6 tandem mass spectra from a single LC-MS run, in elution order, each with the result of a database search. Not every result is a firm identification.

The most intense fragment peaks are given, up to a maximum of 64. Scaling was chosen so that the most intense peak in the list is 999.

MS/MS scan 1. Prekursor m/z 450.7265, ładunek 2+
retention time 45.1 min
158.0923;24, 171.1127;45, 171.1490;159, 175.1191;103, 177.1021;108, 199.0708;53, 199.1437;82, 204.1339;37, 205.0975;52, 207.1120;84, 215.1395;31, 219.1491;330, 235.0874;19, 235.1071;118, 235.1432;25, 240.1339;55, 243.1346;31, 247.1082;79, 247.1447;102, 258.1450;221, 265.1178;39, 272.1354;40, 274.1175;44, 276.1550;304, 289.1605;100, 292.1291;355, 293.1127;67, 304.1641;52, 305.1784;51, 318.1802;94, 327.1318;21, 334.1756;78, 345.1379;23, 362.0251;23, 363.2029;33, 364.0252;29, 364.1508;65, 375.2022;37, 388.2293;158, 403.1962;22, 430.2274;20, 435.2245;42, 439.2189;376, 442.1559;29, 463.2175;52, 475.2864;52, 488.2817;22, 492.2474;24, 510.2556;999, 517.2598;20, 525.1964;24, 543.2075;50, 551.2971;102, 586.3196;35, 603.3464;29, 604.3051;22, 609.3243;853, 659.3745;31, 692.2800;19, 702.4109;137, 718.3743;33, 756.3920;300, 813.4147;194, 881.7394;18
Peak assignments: 171.1127 is int. VA; 177.1021 is int. GF-CO; 205.0975 is int. GF; 207.1120 is int. AY-CO; 219.1491 is int. FV-CO; 235.1071 is int. AY; 247.1447 is int. FV; 258.1450 is y2-H2O; 265.1178 is int. YE-CO; 274.1175 is b3-H2O; 276.1550 is y2; 292.1291 is b3; 293.1127 is int. YE; 304.1641 is int. GFV; 318.1802 is int. FVA; 334.1756 is int. VAY; 364.1508 is int. AYE; 375.2022 is int. GFVA; 439.2189 is y3; 463.2175 is int. VAYE; 492.2474 is y4-H2O; 510.2556 is y4; 609.3243 is y5; 756.3920 is y6; 813.4147 is y7
Putative IDs:
1. SGFVAYEK (0.99)
PTMs: none | Precursor error: -0.5 ppm | Matched intensity: 73% | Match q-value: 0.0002 | Measured neutral mass: 899.438 Da

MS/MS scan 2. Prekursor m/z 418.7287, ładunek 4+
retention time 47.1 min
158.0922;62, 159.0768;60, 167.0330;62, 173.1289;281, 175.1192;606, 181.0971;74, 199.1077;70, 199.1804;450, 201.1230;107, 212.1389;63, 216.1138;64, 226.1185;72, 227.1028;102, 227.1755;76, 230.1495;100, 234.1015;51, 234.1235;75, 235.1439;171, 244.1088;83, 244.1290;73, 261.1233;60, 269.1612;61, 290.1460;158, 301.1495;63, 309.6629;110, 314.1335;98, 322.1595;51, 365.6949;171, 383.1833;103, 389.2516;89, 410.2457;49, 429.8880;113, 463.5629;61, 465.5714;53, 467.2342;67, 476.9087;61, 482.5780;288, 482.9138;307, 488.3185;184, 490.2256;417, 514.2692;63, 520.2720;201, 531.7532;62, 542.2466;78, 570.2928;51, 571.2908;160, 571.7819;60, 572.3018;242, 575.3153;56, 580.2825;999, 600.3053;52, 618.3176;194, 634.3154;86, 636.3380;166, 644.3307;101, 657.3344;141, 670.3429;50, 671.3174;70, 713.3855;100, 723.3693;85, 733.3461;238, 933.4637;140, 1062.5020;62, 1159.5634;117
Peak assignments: 158.0922 is y1-NH3; 159.0768 is int. GT; 173.1289 is int. SI-CO; 175.1192 is y1; 199.1077 is int. PE-CO; 199.1804 is a2; 201.1230 is int. SI; 212.1389 is int. TK-H2O; 227.1028 is int. PE; 227.1755 is b2; 230.1495 is int. TK; 244.1290 is int. DK; 290.1460 is y2; 301.1495 is y5-NH3 2+; 309.6629 is y5 2+; 314.1335 is int. PES; 429.8880 is y11 3+; 467.2342 is y8 2+; 482.5780 is y13 3+; 482.9138 is y13 3+ iso1; 490.2256 is y4; 520.2720 is y14 3+; 531.7532 is y9 2+; 542.2466 is int. PESID; 580.2825 is y10 2+; 600.3053 is y5-H2O; 618.3176 is y5; 644.3307 is y11 2+; 670.3429 is int. PESIDK; 723.3693 is y13 2+; 733.3461 is y6; 933.4637 is y8; 1062.5020 is y9; 1159.5634 is y10
Putative IDs:
1. ILGTKPESIDKAEDR (0.99)
PTMs: none | Precursor error: +1.1 ppm | Matched intensity: 68% | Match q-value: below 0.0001 | Measured neutral mass: 1670.886 Da

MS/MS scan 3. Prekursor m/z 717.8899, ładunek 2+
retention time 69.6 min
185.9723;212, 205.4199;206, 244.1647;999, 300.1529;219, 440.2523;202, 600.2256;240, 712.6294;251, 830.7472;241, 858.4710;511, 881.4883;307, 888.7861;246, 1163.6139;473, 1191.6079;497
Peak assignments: 244.1647 is y2; 881.4883 is b9; 1163.6139 is a11; 1191.6079 is b11
Putative IDs:
1. VREPAVAGTFYPK (0.60)
Measured neutral mass: 1433.765 Da

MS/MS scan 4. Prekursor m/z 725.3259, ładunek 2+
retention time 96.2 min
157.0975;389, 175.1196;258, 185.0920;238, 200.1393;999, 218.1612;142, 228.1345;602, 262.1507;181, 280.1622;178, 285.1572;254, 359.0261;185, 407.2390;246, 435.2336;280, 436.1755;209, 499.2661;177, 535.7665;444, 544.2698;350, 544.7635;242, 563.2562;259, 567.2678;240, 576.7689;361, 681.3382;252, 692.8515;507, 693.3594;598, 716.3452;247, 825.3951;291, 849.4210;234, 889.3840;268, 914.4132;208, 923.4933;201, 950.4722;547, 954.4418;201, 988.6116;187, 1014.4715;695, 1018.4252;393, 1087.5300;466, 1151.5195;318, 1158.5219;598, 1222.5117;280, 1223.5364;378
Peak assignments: 200.1393 is a2; 228.1345 is b2; 285.1572 is b3; 563.2562 is y5; 889.3840 is y7; 1018.4252 is y8; 1158.5219 is y10-CH4SO; 1222.5117 is y10
Putative IDs:
1. NLGFEYYSM(+15.99)GRP (0.90)
PTMs: oxidation on M9 | Precursor error: -1.5 ppm | Matched intensity: 28% | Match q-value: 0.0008 | Measured neutral mass: 1448.637 Da

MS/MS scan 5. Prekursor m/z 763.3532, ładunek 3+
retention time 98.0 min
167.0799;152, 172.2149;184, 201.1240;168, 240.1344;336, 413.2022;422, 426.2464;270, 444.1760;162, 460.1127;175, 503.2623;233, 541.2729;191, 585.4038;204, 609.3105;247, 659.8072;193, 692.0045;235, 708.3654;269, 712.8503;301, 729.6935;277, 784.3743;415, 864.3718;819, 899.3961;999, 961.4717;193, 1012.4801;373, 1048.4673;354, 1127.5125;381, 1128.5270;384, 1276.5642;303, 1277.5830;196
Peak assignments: 201.1240 is int. SL; 240.1344 is b2-H2O; 413.2022 is int. DPSL; 426.2464 is y4; 541.2729 is y5; 712.8503 is y13 2+; 784.3743 is y7; 864.3718 is b8; 899.3961 is y8; 1012.4801 is y9; 1048.4673 is b10; 1127.5125 is y10; 1276.5642 is b12
Putative IDs:
1. EKGYAEADPSLDIDGWDAAHK (0.90)
PTMs: none | Precursor error: -0.7 ppm | Matched intensity: 63% | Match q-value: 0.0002 | Measured neutral mass: 2287.038 Da

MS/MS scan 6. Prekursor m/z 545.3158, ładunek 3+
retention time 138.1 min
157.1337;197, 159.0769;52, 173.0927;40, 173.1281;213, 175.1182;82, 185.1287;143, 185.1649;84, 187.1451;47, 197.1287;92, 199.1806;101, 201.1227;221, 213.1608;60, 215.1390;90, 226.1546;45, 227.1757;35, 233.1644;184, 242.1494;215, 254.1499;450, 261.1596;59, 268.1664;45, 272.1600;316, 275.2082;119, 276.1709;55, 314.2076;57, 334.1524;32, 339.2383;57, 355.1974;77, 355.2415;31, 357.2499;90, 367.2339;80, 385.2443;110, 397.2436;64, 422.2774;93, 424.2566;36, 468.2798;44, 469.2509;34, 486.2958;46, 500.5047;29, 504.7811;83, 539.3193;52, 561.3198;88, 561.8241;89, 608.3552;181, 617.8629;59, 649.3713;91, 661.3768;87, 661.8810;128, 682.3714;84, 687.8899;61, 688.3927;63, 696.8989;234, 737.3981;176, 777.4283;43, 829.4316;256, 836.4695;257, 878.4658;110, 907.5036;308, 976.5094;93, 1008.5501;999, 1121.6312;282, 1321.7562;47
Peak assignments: 157.1337 is int. AI-CO; 159.0769 is int. AS; 173.0927 is int. TA; 173.1281 is int. SL-CO; 185.1287 is int. AI; 187.1451 is int. IT-CO; 197.1287 is int. IT-H2O; 199.1806 is int. LI-CO; 201.1227 is int. SL; 215.1390 is int. IT; 227.1757 is int. LI; 242.1494 is b3; 254.1499 is int. IAS-H2O; 272.1600 is int. IAS; 275.2082 is y2; 276.1709 is int. FK; 314.2076 is int. SLI; 334.1524 is int. WF; 385.2443 is int. IASL; 422.2774 is y3; 504.7811 is y8 2+; 539.3193 is p-H2O 3+; 561.3198 is y9 2+; 561.8241 is y9 2+ iso1; 608.3552 is y4; 617.8629 is y10 2+; 661.3768 is y11 2+; 661.8810 is y11 2+ iso1; 687.8899 is y12-H2O 2+; 688.3927 is y12-NH3 2+; 696.8989 is y12 2+; 737.3981 is y5; 836.4695 is y6; 907.5036 is y7; 1008.5501 is y8; 1121.6312 is y9; 1321.7562 is y11
Putative IDs:
1. GAIASLITAVEWFKK (0.99)
PTMs: none | Precursor error: +1.0 ppm | Matched intensity: 76% | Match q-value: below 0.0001 | Measured neutral mass: 1632.926 Da

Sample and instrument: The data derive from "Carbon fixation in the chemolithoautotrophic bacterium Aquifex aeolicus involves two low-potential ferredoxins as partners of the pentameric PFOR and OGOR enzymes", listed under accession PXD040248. Sample source (organism): Aquifex aeolicus. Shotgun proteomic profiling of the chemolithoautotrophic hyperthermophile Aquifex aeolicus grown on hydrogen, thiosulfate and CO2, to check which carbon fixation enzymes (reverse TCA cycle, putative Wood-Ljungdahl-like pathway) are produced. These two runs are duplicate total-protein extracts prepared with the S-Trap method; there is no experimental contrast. The sample: strain: VF5; material: cells; medium: SME mineral medium with H2/CO2 and thiosulfate; time: late exponential phase; extract: soluble fraction. Digest: trypsin. Mass spectrometer Q Exactive, fragmentation HCD.